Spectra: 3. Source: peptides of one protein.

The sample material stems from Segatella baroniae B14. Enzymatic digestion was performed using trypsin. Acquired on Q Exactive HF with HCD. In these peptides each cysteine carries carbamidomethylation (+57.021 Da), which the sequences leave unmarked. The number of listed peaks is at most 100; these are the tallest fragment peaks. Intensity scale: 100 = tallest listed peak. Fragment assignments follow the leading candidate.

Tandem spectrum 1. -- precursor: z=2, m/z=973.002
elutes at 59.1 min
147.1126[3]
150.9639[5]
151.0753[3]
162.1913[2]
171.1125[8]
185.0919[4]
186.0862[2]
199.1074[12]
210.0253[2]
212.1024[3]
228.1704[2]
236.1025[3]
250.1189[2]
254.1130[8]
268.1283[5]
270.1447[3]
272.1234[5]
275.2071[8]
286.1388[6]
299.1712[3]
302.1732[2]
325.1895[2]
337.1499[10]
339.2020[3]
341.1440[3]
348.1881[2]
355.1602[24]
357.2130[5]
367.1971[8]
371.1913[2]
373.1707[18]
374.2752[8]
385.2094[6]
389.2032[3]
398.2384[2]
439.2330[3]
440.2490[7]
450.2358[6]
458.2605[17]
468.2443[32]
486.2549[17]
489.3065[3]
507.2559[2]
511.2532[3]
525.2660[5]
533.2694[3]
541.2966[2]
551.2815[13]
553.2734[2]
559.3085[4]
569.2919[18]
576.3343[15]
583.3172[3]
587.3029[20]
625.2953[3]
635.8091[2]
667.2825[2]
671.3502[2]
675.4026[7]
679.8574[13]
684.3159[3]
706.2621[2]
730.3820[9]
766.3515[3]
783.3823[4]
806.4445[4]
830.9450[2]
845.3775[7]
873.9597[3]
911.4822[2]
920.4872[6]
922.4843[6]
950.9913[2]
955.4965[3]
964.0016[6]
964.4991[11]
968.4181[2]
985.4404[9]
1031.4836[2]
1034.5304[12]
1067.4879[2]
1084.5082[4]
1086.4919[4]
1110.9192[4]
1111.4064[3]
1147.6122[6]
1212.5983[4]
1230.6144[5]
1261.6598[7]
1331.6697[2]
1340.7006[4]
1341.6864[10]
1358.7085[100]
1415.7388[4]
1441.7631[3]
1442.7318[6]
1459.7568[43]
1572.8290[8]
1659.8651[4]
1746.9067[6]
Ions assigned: y1 = 147.1126; a2 = 171.1125; internal PS = 185.0919; b2 = 199.1074; internal PN = 212.1024; internal VK = 228.1704; internal PSS-H2O = 254.1130; b3-H2O = 268.1283; internal PSS = 272.1234; y2 = 275.2071; b3 = 286.1388; internal SIT = 302.1732; internal PNL = 325.1895; b4-H2O = 355.1602; b4 = 373.1707; y3 = 374.2752; internal PSSI = 385.2094; internal SSIT = 389.2032; internal PNLN = 439.2330; a5 = 458.2605; b5-H2O = 468.2443; b5 = 486.2549; y4 = 489.3065; internal PNLNN = 553.2734; y5-NH3 = 559.3085; b6-H2O = 569.2919; y5 = 576.3343; b6 = 587.3029; y12-NH3++ = 671.3502; y6 = 675.4026; y12++ = 679.8574; internal PNLNNM = 684.3159; y13++ = 730.3820; y7 = 806.4445; y16++ = 873.9597; b9 = 911.4822; y8 = 920.4872; y17++ = 922.4843; parent-H2O++ = 964.0016; parent-NH3++ = 964.4991; y9 = 1034.5304; y10 = 1147.6122; y11 = 1261.6598; y12-H2O = 1340.7006; y12-NH3 = 1341.6864; y12 = 1358.7085; y13-NH3 = 1442.7318; y13 = 1459.7568; y14 = 1572.8290; y15 = 1659.8651; y16 = 1746.9067
Candidates: {"TPSSITPNLNNMVSDVKK": "99%"}

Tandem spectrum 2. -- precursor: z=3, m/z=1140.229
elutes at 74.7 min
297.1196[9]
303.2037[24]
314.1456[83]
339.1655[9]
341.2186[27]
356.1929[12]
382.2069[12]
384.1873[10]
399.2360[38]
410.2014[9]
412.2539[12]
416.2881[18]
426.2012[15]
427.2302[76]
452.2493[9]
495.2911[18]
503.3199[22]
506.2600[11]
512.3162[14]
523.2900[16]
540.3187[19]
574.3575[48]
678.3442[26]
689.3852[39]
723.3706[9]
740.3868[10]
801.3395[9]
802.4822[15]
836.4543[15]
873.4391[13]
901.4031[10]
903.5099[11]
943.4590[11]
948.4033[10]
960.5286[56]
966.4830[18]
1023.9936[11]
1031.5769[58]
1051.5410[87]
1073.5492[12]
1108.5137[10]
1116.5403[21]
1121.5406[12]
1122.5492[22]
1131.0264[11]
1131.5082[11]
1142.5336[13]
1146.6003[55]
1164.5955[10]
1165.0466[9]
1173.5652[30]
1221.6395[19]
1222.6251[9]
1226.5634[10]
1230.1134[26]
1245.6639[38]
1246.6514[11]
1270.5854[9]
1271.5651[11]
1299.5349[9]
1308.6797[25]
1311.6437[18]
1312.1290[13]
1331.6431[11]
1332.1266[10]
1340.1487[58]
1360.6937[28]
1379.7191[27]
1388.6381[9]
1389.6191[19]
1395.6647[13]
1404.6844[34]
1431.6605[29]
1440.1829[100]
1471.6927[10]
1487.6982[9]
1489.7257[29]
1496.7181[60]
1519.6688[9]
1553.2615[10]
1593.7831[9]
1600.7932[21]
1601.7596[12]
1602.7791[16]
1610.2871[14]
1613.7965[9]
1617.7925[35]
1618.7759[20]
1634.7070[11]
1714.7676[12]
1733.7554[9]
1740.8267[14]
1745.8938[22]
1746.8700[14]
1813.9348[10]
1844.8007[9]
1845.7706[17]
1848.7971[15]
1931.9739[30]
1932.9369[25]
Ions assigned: b3-NH3 = 297.1196; y3 = 303.2037; b3 = 314.1456; internal NLI = 341.2186; internal QNL = 356.1929; a4 = 399.2360; b4-NH3 = 410.2014; internal NLIA = 412.2539; y4 = 416.2881; b4 = 427.2302; y5 = 503.3199; a5 = 512.3162; b5-NH3 = 523.2900; b5 = 540.3187; y6 = 574.3575; y7 = 689.3852; b7-NH3 = 723.3706; b7 = 740.3868; y8 = 802.4822; y17++ = 873.4391; y9 = 903.5099; b9-NH3 = 943.4590; y10 = 960.5286; y18++ = 966.4830; y19++ = 1023.9936; y11 = 1031.5769; b10 = 1073.5492; y21++ = 1116.5403; y12 = 1146.6003; y22-NH3++ = 1165.0466; y22++ = 1173.5652; y23++ = 1230.1134; y13 = 1245.6639; y24++ = 1311.6437; y25-NH3++ = 1331.6431; y25++ = 1340.1487; y14 = 1360.6937; y26-H2O++ = 1395.6647; y26++ = 1404.6844; y27-NH3++ = 1431.6605; y27++ = 1440.1829; b14 = 1487.6982; y15 = 1489.7257; y28++ = 1496.7181; y29++ = 1553.2615; y16-NH3 = 1600.7932; y30-NH3++ = 1601.7596; y30++ = 1610.2871; y16 = 1617.7925; y17 = 1745.8938; y18 = 1931.9739
Candidates: {"AQNLIAEGYINGQDWKQEDVDAGTIDASLVGK": "99%"}

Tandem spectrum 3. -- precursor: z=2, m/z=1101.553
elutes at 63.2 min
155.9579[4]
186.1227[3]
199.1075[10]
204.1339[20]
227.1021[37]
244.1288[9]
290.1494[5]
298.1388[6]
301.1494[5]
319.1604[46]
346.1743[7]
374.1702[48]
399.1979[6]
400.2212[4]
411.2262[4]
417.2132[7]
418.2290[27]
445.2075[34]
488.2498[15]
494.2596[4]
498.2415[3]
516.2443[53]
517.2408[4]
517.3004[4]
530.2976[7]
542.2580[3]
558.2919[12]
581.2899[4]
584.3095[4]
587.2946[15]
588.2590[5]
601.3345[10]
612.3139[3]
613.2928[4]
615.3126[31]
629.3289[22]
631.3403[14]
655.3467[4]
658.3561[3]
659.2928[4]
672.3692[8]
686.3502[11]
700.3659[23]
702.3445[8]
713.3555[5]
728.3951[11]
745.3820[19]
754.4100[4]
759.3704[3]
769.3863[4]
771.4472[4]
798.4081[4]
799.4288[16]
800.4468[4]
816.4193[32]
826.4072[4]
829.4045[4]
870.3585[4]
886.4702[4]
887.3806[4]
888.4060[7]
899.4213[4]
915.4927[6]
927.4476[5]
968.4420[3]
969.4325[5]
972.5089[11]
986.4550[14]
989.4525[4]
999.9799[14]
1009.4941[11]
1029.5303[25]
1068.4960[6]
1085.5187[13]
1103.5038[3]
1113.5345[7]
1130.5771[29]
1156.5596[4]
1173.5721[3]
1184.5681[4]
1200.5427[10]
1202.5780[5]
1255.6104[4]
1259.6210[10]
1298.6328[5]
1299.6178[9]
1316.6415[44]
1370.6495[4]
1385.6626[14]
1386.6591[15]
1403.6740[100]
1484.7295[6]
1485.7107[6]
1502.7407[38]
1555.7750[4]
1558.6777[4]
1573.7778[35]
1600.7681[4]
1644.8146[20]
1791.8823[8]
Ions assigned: y2-H2O = 186.1227; internal PE-CO = 199.1075; y2 = 204.1339; internal PE = 227.1021; internal VSG = 244.1288; internal FAA = 290.1494; internal APE = 298.1388; y3-H2O = 301.1494; y3 = 319.1604; internal PEF = 374.1702; internal VANN = 399.1979; y4-H2O = 400.2212; b4 = 411.2262; y4 = 418.2290; internal APEF = 445.2075; internal PEFAA = 516.2443; y5 = 517.3004; a5 = 530.2976; b5 = 558.2919; a6 = 601.3345; internal PEFAAV = 615.3126; b6 = 629.3289; y6 = 631.3403; a7 = 672.3692; b7 = 700.3659; y15++ = 702.3445; y7 = 745.3820; y8-H2O = 798.4081; b8 = 799.4288; y8 = 816.4193; b9 = 886.4702; y9 = 915.4927; y10 = 972.5089; y21++ = 1009.4941; y11 = 1029.5303; y12 = 1130.5771; b12 = 1173.5721; y13 = 1259.6210; y14-H2O = 1298.6328; y14-NH3 = 1299.6178; y14 = 1316.6415; y15-H2O = 1385.6626; y15-NH3 = 1386.6591; y15 = 1403.6740; y16-H2O = 1484.7295; y16-NH3 = 1485.7107; y16 = 1502.7407; y17-H2O = 1555.7750; y17 = 1573.7778; y18 = 1644.8146; y19 = 1791.8823
Candidates: {"LAPEFAAVSGETGGVANNVVDGK": "99%"}

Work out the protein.
Uncharacterized protein (PBR_1732, D8DW11).

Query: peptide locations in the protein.
LAPEFAAVSGETGGVANNVVDGK (37-59), TPSSITPNLNNMVSDVKK (79-96), AQNLIAEGYINGQDWKQEDVDAGTIDASLVGK (231-262).

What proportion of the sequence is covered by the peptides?
The peptides include 73 of the 376 residues of the protein (19%).